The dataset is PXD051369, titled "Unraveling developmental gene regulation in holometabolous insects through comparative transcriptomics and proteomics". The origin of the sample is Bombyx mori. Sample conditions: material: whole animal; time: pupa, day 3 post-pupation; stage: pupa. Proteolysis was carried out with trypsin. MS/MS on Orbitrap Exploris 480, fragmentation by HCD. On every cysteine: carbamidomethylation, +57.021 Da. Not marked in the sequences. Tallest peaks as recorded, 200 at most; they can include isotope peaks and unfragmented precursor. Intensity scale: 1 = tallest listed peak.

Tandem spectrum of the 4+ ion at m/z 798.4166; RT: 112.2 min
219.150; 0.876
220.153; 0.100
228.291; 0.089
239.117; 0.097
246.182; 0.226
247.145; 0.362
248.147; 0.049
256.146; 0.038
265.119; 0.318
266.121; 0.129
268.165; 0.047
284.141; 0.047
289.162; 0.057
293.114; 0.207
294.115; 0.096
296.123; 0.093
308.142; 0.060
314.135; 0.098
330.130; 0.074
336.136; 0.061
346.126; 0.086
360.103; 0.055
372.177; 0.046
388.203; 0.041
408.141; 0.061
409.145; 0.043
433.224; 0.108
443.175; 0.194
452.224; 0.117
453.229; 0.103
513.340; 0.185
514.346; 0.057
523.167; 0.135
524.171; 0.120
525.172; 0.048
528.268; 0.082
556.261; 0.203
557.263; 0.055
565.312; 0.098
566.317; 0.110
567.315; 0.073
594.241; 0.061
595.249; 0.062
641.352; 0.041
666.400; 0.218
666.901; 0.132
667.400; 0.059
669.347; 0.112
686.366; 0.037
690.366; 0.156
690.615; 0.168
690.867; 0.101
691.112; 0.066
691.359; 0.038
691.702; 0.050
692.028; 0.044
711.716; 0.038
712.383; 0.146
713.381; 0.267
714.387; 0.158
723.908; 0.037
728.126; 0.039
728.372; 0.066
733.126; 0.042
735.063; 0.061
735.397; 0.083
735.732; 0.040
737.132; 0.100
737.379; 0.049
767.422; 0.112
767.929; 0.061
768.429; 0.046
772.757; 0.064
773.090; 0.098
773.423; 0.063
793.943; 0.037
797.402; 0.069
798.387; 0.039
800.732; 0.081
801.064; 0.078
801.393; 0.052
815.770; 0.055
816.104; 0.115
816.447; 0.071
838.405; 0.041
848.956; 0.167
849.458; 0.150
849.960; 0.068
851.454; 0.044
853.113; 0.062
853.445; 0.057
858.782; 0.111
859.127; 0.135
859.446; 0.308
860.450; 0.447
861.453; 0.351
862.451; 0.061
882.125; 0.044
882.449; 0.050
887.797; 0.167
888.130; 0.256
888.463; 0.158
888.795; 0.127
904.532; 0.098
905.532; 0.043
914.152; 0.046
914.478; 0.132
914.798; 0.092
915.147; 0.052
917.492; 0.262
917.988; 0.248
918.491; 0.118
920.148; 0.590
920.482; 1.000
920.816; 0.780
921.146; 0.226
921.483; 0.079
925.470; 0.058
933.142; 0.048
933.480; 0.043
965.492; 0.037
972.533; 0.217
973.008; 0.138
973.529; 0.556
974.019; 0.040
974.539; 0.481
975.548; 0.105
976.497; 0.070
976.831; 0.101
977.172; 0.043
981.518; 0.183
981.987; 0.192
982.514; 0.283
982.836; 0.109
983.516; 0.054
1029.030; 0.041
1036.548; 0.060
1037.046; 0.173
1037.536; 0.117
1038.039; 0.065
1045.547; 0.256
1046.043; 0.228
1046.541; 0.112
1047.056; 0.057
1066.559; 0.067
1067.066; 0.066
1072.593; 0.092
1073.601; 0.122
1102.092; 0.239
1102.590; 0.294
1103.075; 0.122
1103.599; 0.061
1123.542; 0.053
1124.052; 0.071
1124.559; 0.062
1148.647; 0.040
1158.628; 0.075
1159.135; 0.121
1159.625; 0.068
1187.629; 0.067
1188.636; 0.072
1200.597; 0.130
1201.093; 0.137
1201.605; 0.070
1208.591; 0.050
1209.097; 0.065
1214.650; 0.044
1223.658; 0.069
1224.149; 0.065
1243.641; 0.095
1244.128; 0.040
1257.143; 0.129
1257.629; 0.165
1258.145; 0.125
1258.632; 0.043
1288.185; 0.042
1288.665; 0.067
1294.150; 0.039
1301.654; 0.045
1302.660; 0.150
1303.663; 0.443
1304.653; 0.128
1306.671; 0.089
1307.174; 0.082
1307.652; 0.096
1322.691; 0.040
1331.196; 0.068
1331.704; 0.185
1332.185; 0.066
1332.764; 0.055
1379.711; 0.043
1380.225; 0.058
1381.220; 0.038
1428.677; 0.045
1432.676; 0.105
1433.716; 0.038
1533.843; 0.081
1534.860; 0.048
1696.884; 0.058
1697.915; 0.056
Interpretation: FVWPSEELLQQHYSDLASRPFFPGLVK
Probability: 99%
Theoretical neutral mass: 3189.6288 Da
Mass error: +2.7 ppm
Matched intensity: 48%
Cleavages seen: 17 of 26
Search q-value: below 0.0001
Stretches of unproven order: F1-V2, L16-R19, P20-F22, P23-L25, V26-K27
Peak identities: 219.15 (a2+), 220.15 (a2+ iso1), 246.18 (y2+), 247.15 (b2+), 248.15 (b2+ iso1), 268.17 (internal-PGL), 296.12 (internal-PSE-H2O), 314.14 (internal-PSE), 346.13 (internal-SEE), 372.18 (internal-EEL), 433.22 (b3+), 443.18 (internal-PSEE), 513.34 (y5+), 514.35 (y5+ iso1), 556.26 (internal-PSEEL), 557.26 (internal-PSEEL iso1), 666.40 (y12++), 666.90 (y12++ iso1), 667.40 (y12++ iso2), 669.35 (internal-PSEELL), 690.37 (y24++++), 690.62 (y24++++ iso1), 690.87 (y24++++ iso2), 691.11 (y24++++ iso3), 723.91 (y13++), 735.06 (y19+++), 735.40 (y19+++ iso1), 735.73 (y19+++ iso2), 767.42 (y14++), 767.93 (y14++ iso1), 768.43 (y14++ iso2), 772.76 (y20+++), 773.09 (y20+++ iso1), 773.42 (y20+++ iso2), 815.77 (y21+++), 816.10 (y21+++ iso1), 848.96 (y15++), 849.46 (y15++ iso1), 849.96 (y15++ iso2), 858.78 (y22+++), 887.80 (y23+++), 888.13 (y23+++ iso1), 888.46 (y23+++ iso2), 888.80 (y23+++ iso3), 904.53 (y8+), 905.53 (y8+ iso1), 917.49 (y16++), 917.99 (y16++ iso1), 918.49 (y16++ iso2), 920.15 (y24+++), 920.48 (y24+++ iso1), 920.82 (y24+++ iso2), 921.15 (y24+++ iso3), 973.01 (y17-NH3++), 981.52 (y17++), 1036.55 (y18-H2O++), 1037.05 (y18-NH3++), 1045.55 (y18++), 1046.04 (y18++ iso1), 1046.54 (y18++ iso2), 1102.09 (y19++), 1102.59 (y19++ iso1), 1158.63 (y20++), 1159.14 (y20++ iso1), 1214.65 (y21-NH3++), 1322.69 (y23-NH3++), 1331.20 (y23++), 1331.70 (y23++ iso1), 1379.71 (y24++), 1380.23 (y24++ iso1), 1533.84 (y14+)